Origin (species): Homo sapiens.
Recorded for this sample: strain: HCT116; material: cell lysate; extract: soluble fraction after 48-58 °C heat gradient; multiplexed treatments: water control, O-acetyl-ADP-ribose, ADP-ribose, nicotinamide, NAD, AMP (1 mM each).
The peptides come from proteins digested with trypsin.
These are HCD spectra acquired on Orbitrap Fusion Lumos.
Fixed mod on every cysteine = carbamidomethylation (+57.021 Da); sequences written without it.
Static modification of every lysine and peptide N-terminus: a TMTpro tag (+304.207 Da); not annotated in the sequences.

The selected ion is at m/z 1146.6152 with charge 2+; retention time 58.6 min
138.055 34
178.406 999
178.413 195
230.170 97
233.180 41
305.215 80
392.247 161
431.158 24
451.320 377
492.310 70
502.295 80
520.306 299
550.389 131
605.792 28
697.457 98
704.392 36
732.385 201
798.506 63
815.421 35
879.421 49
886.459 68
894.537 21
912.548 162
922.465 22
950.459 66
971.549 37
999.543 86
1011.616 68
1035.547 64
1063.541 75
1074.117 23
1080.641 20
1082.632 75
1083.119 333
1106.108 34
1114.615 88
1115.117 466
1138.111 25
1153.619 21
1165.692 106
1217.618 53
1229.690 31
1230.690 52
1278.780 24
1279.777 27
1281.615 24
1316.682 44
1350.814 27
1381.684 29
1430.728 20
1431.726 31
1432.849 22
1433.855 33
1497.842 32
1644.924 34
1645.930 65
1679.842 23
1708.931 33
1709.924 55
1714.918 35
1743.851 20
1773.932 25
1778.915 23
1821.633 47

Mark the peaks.
451.32 [y1]; 550.39 [y2]; 697.46 [y3]; 798.51 [y4]; 912.55 [y5]; 1011.62 [y6]; 1229.69 [y8]; 392.25 [b1]; 520.31 [b2]; 732.39 [b4]; 879.42 [b5]; 950.46 [b6]; 1063.54 [b7]; 1281.62 [b9]; 894.54 [y5-H2O]; 1165.69 [y8-CH4SO]; 1278.78 [y9-CH4SO]; 1708.93 [y13-CH4SO]; 502.30 [b2-H2O]; 815.42 [b5-CH4SO]; 886.46 [b6-CH4SO]; 999.54 [b7-CH4SO]; 1217.62 [b9-CH4SO]; 1316.68 [b10-CH4SO]; 1430.73 [b11-CH4SO]; 492.31 [a2]; 704.39 [a4]; 922.47 [a6]; 1035.55 [a7]; 1114.62 [prec-CH4SO^2+]; 1138.11 [prec-NH3^2+]; 431.16 [PDM(ox)A internal]; 305.22 [tag ion]; 1279.78 [y9-CH4SO 13C]; 1431.73 [b11-CH4SO 13C]; 1709.92 [y13-CH4SO 13C]

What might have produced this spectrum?
  SQPDM(ox)AIM(ox)AVNTFVK (prob. 0.99)